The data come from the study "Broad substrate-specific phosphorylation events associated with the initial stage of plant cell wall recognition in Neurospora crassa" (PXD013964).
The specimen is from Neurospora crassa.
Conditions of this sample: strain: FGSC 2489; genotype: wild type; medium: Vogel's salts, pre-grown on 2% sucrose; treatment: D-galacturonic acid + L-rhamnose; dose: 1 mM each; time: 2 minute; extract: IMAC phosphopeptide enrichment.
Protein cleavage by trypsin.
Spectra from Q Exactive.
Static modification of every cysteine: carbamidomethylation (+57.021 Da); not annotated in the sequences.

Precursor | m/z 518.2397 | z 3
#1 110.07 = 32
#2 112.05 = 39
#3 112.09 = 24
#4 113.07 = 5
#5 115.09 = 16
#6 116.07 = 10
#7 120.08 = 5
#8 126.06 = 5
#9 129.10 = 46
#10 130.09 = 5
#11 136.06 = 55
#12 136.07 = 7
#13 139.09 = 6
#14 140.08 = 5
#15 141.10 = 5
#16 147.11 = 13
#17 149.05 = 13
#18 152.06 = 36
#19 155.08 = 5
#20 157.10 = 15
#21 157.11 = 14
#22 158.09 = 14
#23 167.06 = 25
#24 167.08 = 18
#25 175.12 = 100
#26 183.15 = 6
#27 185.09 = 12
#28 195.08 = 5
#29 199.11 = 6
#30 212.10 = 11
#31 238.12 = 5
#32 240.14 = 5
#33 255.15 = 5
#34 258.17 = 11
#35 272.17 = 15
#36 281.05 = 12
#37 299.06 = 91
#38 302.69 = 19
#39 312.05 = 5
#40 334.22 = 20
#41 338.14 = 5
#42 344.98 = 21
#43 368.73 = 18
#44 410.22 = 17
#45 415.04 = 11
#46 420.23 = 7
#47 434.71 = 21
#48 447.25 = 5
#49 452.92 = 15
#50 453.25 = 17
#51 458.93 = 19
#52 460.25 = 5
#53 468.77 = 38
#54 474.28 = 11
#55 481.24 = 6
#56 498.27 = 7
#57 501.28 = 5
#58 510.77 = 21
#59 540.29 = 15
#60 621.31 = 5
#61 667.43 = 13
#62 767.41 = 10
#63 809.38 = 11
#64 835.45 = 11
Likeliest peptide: SPRS[+79.9663]PNS[+79.9663]PLRGPK
Conf.: uncertain, 50%
Other candidates: S[+79.9663]PRSPNS[+79.9663]PLRGPK (uncertain, 40%)
The site of the modification is ambiguous.
Protein: Uncharacterized protein (NCU07192, Q1K5V2)
Residues: 34-46
Taxon: Neurospora crassa
Neutral mass: 1551.697 Da
Peak assignments for the leading candidate: y1 at 147.11, y6 at 667.43, y6++ at 334.22, b2 at 185.09, y1-H2O at 129.10, y1-NH3 at 130.09, y7-H3PO4++ at 368.73, y9-H3PO4++ at 474.28, b2-H2O at 167.08, b4-H3PO4 at 410.22, b6-H3PO4 at 621.31, a2 at 157.10, immonium R-NH3 at 112.09